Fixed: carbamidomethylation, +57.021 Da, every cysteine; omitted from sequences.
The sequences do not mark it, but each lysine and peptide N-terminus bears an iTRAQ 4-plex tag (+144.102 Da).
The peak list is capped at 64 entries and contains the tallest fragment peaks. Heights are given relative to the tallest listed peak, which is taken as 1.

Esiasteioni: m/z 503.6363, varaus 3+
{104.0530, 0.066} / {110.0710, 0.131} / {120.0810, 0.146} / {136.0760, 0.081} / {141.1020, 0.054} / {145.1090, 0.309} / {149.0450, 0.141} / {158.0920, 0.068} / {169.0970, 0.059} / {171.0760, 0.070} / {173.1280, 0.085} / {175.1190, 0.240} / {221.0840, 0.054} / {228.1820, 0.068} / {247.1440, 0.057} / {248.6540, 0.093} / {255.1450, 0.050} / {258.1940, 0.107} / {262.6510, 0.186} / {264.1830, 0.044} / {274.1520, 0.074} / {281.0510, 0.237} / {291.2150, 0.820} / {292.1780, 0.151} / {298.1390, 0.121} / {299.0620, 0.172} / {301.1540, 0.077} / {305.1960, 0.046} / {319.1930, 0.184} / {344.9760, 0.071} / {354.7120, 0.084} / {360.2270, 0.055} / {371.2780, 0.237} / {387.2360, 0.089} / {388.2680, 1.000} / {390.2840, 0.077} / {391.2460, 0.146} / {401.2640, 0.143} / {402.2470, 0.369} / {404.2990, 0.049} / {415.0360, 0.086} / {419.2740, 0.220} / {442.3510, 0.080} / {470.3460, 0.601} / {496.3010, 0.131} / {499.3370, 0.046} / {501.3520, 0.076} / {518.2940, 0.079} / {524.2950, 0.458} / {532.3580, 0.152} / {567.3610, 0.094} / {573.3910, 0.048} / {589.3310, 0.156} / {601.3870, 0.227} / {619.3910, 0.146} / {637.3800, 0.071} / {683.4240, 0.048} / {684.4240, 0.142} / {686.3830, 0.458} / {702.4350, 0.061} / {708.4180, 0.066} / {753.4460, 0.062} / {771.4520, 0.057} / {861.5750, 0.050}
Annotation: [(291.2150, "y1"), (419.2740, "y2"), (532.3580, "y3"), (619.3910, "y4"), (258.1940, "b1"), (371.2780, "b2"), (470.3460, "b3"), (601.3870, "b4"), (702.4350, "b5"), (401.2640, "y2-H2O"), (402.2470, "y2-NH3"), (684.4240, "b5-H2O"), (771.4520, "b6-H2O"), (442.3510, "a3"), (573.3910, "a4"), (104.0530, "imm(M)"), (145.1090, "whole tag")]
Possible peptides:
  LLVMTSTSLQK [0.99]
Modified residues: only the fixed ones | Error: -1.1 ppm | Bonds covered: 9 of 10 | Protein: Huntingtin-interacting protein 1-related protein (Hip1r, Q9JKY5) | Location: 836-846 | Organism: Mus musculus

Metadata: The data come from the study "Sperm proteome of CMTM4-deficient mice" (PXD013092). Material from Mus musculus was analysed. Conditions of this sample: material: sperm; itraq mix: Cmtm4 knockout and wild type. Digestion of the proteins employed trypsin. Instrument of acquisition: Q Exactive.